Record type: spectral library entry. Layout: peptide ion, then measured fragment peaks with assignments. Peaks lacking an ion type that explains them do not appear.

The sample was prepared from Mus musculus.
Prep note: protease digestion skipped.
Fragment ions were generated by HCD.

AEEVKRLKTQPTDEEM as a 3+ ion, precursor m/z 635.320
102.056 166 imm(E)
104.054 238 imm(M)
150.059 999 y1+
171.113 78 internal PT-CO
173.093 215 a2+
199.072 52 internal TD-H2O
199.108 54 internal PT
201.088 200 b2+
217.083 64 internal TD
230.114 49 internal TQ
241.082 75 internal EE-H2O
245.077 61 internal DE
259.093 93 internal EE
261.091 371 y2-H2O+
314.135 79 internal PTD
330.130 101 b3+
443.178 59 internal PTDE
592.345 93 b10++
691.396 88 b12++
713.392 90 b6+
739.904 49 b13-H2O++
748.909 271 b13++
804.425 72 b14-H2O++
813.430 394 b14++
868.946 98 b15-H2O++
877.952 484 b15++
1183.682 49 b10+
Posterior probability: 99%

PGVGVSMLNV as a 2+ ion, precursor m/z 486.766
104.053 504 imm(M)
118.087 756 y1+
155.082 475 b2+
215.103 944 y2-NH3+
226.155 279 a3+
232.129 999 y2+
254.150 394 b3+
283.176 359 a4+
311.171 674 b4+
382.245 483 a5+
410.240 757 b5+
479.263 265 b6-H2O+
497.272 511 b6+
610.302 519 b7-H2O+
628.313 703 b7+
741.396 294 b8+
855.439 234 b9+
Posterior probability: 99%